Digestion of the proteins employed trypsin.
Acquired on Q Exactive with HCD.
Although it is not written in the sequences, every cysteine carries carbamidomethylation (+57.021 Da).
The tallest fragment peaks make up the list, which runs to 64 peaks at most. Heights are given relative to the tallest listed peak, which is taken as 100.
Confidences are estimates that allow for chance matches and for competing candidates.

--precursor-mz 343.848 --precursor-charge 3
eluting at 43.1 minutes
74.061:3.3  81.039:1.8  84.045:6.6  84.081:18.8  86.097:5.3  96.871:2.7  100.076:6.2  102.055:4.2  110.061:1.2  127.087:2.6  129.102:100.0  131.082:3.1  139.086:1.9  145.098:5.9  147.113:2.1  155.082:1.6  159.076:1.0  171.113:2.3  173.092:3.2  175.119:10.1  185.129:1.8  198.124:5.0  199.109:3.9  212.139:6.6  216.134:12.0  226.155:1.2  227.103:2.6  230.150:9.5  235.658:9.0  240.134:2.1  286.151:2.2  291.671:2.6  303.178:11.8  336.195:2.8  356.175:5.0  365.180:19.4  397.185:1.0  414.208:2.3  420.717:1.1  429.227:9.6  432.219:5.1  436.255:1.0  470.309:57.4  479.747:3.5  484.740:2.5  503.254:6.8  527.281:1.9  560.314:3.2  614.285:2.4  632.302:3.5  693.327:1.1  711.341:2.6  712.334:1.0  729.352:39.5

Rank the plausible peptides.
ATKPEAEQR
Match probability: 99%

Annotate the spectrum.
175.119 is y1 | 303.178 is y2 | 432.219 is y3 | 503.254 is y4 | 632.302 is y5 | 729.352 is y6 | 365.180 is y6(2+) | 429.227 is y7(2+) | 479.747 is y8(2+) | 173.092 is b2 | 527.281 is b5 | 286.151 is y2-NH3 | 414.208 is y3-H2O | 614.285 is y5-H2O | 711.341 is y6-H2O | 712.334 is y6-NH3 | 356.175 is y6-H2O(2+) | 420.717 is y7-NH3(2+) | 155.082 is b2-H2O | 145.098 is a2 | 74.061 is T immonium | 84.045 is E-H2O immonium | 84.081 is K-NH3 immonium | 102.055 is E immonium

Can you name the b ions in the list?
b2 and b5.

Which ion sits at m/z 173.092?
Assignment for m/z 173.092: b2, i.e. the first 2 residues (AT), charge 1+.

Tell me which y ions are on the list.
y1, y2, y3, y4, y5, y6, y7 and y8.